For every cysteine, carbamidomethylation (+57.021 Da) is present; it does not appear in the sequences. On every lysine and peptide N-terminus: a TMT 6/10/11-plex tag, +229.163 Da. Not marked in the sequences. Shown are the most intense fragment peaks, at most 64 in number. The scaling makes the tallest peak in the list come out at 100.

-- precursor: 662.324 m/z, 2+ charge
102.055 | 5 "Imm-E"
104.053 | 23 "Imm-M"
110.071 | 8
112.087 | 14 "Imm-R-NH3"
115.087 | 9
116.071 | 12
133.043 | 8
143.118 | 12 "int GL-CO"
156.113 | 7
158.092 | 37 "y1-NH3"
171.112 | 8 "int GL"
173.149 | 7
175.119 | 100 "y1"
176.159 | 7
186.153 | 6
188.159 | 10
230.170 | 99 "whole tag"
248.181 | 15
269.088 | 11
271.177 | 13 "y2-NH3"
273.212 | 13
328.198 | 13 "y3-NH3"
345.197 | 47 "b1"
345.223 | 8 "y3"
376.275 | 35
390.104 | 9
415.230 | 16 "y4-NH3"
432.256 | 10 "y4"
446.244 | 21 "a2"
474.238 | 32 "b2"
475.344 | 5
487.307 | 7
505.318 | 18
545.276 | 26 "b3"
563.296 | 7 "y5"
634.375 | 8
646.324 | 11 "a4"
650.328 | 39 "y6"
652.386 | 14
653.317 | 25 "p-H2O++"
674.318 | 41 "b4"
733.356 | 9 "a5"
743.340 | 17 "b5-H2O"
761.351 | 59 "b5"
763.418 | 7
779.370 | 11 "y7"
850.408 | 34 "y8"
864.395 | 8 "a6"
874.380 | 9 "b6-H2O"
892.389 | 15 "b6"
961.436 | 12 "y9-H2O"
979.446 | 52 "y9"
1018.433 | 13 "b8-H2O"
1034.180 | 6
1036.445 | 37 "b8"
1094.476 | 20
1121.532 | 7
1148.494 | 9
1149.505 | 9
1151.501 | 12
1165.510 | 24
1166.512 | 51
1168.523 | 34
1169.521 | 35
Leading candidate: DEAESMSGLR
Conf.: 99%
Modifications: only the fixed ones
Chemical formula: C50[13C]4H91N14[15N]O21S
Bond coverage: 9 of 9
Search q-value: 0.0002
Protein's organism: Mus musculus

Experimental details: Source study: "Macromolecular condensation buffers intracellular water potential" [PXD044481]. The origin of the sample is Mus musculus. Sample conditions: material: primary lung fibroblasts; tmt channels: control, hypoosmotic, hyperosmotic, low temperature, high temperature (duplicates) mixed in one run. Protein cleavage by trypsin. The mass spectrometer used was Q Exactive, with HCD as the fragmentation method.